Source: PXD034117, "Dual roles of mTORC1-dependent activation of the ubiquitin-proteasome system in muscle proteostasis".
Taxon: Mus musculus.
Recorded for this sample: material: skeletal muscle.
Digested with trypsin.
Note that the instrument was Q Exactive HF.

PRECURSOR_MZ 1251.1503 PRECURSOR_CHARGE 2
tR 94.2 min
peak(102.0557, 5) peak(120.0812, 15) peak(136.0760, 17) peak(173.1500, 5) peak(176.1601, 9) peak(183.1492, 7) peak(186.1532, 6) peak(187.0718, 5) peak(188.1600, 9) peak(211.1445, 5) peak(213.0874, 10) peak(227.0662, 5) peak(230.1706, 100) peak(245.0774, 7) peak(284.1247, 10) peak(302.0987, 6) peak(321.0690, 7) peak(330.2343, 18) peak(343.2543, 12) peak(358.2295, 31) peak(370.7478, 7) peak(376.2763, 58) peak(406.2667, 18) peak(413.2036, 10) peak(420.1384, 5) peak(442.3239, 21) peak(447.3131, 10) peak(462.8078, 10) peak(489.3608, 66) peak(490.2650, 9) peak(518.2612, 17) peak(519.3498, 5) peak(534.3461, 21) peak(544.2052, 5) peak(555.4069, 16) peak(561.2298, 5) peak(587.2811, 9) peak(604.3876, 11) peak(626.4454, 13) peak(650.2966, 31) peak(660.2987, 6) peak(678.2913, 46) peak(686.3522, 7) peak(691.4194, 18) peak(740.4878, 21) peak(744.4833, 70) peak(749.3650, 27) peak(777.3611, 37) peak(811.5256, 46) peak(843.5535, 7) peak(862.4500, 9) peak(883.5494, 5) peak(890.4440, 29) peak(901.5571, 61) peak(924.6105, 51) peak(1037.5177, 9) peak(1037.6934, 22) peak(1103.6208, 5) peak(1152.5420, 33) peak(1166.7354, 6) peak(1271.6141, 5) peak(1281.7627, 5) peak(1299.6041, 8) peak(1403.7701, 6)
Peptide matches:
1. [+229.1629]-QC[+57.0215]C[+57.0215]VLFDFVSDPLSDLK[+229.1629] [99%]
Elemental formula: C106[13C]8H179N23[15N]2O33S2 | Explained intensity: 59% | Bonds covered: 14 of 16 | Order not shown by the fragments: S10-D11, P12-L13
What each peak is: 120.0812 is imm. F, 183.1492 is internal-PL-CO, 211.1445 is internal-PL, 213.0874 is internal-DP, 230.1706 is tag ion, 321.0690 is internal-C[+57.0215]C[+57.0215], 330.2343 is a1, 358.2295 is b1, 376.2763 is y1, 413.2036 is internal-SDPL, 420.1384 is internal-C[+57.0215]C[+57.0215]V, 489.3608 is y2, 490.2650 is a2, 518.2612 is b2, 604.3876 is y3, 650.2966 is a3, 678.2913 is b3, 691.4194 is y4, 749.3650 is a4, 777.3611 is b4, 862.4500 is a5, 883.5494 is y6-H2O, 890.4440 is b5, 901.5571 is y6, 1037.5177 is b6, 1103.6208 is y8, 1152.5420 is b7, 1271.6141 is a8, 1299.6041 is b8